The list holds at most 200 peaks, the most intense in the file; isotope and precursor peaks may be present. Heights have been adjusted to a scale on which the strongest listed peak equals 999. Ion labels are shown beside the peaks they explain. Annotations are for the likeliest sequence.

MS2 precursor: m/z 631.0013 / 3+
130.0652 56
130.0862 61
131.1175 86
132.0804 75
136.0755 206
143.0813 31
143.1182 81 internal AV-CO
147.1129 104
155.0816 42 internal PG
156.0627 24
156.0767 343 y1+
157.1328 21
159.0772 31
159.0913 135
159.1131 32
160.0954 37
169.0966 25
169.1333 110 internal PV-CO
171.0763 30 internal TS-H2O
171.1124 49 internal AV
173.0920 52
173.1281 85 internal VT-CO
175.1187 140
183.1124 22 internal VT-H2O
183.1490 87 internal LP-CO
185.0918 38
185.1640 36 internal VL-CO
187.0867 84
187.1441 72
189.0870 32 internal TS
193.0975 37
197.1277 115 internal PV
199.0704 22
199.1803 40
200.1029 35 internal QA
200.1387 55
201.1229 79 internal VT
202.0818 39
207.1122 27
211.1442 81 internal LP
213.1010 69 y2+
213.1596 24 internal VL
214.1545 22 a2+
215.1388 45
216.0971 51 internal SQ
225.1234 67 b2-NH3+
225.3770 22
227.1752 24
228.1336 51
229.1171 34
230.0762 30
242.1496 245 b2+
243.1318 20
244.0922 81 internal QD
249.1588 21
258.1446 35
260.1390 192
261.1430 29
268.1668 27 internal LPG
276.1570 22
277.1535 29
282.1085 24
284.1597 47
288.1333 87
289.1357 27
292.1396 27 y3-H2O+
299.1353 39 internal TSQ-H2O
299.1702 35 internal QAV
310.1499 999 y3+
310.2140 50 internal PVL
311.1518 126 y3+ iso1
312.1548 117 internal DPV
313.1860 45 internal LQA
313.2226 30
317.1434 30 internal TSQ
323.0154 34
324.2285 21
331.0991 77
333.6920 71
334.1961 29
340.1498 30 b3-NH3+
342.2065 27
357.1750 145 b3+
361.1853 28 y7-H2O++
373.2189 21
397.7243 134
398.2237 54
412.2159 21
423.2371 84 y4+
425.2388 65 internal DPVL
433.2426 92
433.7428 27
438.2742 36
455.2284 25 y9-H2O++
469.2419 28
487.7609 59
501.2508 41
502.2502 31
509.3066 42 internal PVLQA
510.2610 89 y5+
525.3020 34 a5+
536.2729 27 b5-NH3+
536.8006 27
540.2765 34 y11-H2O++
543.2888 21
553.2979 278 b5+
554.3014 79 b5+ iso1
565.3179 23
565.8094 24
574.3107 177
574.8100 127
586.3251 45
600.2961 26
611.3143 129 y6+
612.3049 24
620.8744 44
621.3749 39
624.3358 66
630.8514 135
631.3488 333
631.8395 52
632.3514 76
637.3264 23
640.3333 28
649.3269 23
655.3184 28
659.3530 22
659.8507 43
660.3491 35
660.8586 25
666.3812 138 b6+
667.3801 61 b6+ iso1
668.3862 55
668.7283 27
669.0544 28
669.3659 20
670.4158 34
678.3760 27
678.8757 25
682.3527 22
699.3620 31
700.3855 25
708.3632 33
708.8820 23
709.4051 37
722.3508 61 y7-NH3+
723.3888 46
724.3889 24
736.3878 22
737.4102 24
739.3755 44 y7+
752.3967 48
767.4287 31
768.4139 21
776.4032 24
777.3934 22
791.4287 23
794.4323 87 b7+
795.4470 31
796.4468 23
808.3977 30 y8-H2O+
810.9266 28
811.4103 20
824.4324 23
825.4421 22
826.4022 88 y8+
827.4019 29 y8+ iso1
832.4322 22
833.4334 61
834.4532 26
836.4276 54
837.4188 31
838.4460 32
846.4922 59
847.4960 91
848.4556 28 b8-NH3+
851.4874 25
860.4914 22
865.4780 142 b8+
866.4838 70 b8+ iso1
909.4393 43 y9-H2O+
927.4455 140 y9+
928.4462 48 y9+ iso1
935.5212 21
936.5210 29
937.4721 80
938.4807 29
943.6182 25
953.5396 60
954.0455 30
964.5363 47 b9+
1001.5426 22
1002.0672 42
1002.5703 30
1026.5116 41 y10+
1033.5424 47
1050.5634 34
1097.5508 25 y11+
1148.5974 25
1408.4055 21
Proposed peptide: IQDPVLQAVTSQTSLPGH
Estimated probability: 0.99
Formula: C82H135N23O28; Theoretical neutral mass: 1889.9847 Da; Precursor error: -1.4 ppm; From protein: tRNA (guanine-N(7)-)-methyltransferase (METTL1, Q9UBP6); Protein positions: 259-276; Species: Homo sapiens

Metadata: The sample was obtained from Homo sapiens. Experimental condition: strain: HEK293; material: cell lysate; extract: GFP-Trap affinity pull-down. enzyme=trypsin. Tandem mass spectra were obtained on Q Exactive HF-X by means of HCD fragmentation.